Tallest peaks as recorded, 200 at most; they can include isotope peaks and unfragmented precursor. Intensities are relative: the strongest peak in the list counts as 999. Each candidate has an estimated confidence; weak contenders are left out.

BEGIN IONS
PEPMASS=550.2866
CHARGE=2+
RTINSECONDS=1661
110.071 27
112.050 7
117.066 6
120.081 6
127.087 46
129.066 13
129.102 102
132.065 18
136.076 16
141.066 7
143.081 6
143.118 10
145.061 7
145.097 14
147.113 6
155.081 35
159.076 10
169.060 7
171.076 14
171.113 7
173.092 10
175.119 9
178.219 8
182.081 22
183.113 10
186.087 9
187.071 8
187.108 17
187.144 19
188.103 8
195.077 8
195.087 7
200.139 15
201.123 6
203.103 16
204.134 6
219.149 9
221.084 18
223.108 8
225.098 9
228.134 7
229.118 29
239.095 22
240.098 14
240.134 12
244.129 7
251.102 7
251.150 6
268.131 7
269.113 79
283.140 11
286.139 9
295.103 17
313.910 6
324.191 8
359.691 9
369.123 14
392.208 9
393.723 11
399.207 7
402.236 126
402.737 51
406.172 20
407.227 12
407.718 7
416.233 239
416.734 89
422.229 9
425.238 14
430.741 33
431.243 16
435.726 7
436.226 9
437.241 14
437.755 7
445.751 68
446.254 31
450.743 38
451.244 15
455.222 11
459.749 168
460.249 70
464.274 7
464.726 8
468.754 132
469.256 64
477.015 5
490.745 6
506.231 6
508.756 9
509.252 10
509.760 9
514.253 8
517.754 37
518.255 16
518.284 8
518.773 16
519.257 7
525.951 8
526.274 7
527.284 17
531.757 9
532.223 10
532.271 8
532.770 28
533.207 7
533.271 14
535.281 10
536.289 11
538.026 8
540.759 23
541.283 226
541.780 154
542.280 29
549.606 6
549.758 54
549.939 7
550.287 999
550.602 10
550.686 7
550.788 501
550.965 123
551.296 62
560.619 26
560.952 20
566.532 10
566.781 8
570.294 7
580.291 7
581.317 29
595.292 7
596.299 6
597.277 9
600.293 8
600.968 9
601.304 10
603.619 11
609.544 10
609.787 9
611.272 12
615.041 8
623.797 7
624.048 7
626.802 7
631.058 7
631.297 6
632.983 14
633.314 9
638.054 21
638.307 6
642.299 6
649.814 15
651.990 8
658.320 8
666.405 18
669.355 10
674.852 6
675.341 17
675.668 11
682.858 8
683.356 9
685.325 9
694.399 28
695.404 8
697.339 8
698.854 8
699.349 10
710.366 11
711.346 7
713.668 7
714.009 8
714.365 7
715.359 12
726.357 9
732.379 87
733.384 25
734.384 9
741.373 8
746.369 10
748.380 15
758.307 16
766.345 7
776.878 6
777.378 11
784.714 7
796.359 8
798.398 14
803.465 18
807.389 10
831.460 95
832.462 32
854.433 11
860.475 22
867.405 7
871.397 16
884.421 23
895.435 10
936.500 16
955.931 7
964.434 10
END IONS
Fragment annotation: 182.081 (y1 +Y), 269.113 (y2 +S), 406.172 (y3 +H), 732.379 (y6 +GRL), 860.475 (y7 +K), 430.741 (y7^2), 581.317 (b5), 694.399 (b6 +L), 831.460 (b7 +H), 416.233 (b7^2), 459.749 (b8^2 +S), 251.102 (y2-H2O), 714.365 (y6-H2O), 715.359 (y6-NH3), 422.229 (y7-NH3^2), 407.227 (b7-H2O^2), 407.718 (b7-NH3^2), 450.743 (b8-H2O^2), 666.405 (a6), 803.465 (a7), 541.283 (precursor-H2O^2), 550.287 (precursor^2), 225.098 (internal HS), 251.150 (internal LH), 464.274 (internal GRLH), 110.071 (H immonium), 136.076 (Y immonium), 416.734 (b7^2 isotope), 431.243 (y7^2 isotope), 451.244 (b8-H2O^2 isotope), 460.249 (b8^2 isotope), 541.780 (precursor-H2O^2 isotope), 542.280 (precursor-H2O^2 2nd isotope), 550.788 (precursor^2 isotope), 695.404 (b6 isotope), 733.384 (y6 isotope), 734.384 (y6 2nd isotope), 832.462 (b7 isotope)
Suggested sequence: [Gln->pyro-Glu]-QQKGRLHSY
Confidence in the match: very high, 99%
PTMs: cyclisation to pyroglutamate on the N-terminus
Elemental formula: C48H74N16O14
Monoisotopic mass: 1098.5570 Da
Error: +1.5 ppm
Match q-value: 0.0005
Protein: Lipid transferase CIDEB (CIDEB, Q9UHD4)
Location: 211-219
Species: Homo sapiens
Neutral mass: 1098.559 Da
Order not fixed by the main ion series: Q1-Q2, G4-R5

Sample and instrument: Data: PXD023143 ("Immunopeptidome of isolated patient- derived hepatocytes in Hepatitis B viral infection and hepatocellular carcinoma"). Source species: Homo sapiens. Sample conditions: extract: HLA-I bound peptides (immunoprecipitation). The peptides went into the measurement without being digested by a protease. Spectra from Orbitrap Fusion Lumos, fragmentation method HCD.